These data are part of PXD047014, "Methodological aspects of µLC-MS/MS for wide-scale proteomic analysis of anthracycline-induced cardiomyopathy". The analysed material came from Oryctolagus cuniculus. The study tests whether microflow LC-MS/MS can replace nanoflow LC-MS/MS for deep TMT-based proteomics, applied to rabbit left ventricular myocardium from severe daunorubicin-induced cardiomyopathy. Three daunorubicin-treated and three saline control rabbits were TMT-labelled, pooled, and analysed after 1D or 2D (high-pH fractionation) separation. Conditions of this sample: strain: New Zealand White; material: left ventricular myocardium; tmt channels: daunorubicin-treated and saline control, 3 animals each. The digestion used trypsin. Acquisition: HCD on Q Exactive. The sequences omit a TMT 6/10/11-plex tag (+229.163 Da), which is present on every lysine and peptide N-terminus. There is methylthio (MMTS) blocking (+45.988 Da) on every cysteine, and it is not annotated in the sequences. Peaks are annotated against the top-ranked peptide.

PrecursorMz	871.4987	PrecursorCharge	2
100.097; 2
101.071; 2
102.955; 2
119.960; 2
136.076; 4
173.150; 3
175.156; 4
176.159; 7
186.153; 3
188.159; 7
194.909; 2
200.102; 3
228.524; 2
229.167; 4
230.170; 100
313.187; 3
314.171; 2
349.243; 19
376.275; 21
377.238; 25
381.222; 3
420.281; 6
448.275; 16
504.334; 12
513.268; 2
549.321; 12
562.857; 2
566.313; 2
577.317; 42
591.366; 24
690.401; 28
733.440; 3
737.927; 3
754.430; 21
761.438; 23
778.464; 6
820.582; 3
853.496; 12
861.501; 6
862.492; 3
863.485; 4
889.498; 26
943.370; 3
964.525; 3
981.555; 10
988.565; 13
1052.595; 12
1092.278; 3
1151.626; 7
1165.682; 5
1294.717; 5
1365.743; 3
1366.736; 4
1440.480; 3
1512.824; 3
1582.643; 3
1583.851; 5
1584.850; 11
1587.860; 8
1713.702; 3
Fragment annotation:
376.275 → y1
504.334 → y2
591.366 → y3
754.430 → y4
853.496 → y5
981.555 → y6
1052.595 → y7
1165.682 → y8
1294.717 → y9
377.238 → b1
448.275 → b2
577.317 → b3
690.401 → b4
761.438 → b5
889.498 → b6
988.565 → b7
1151.626 → b8
964.525 → y6-17
349.243 → a1
420.281 → a2
549.321 → a3
733.440 → a5
861.501 → a6
862.492 → precursor-18^2
200.102 → int AQ
313.187 → int LAQ
314.171 → int AEL
101.071 → Q immonium
136.076 → Y immonium
230.170 → whole tag
Call: FAELAQVYSQK [99%]
Modified residues: only the fixed ones
Formula: C75[13C]8H130N16[15N]2O22
Bond coverage: 10 of 10
Source protein: Omega-amidase NIT2 (NIT2, G1TXN1)
Taxon: Oryctolagus cuniculus
Order taken from the database: none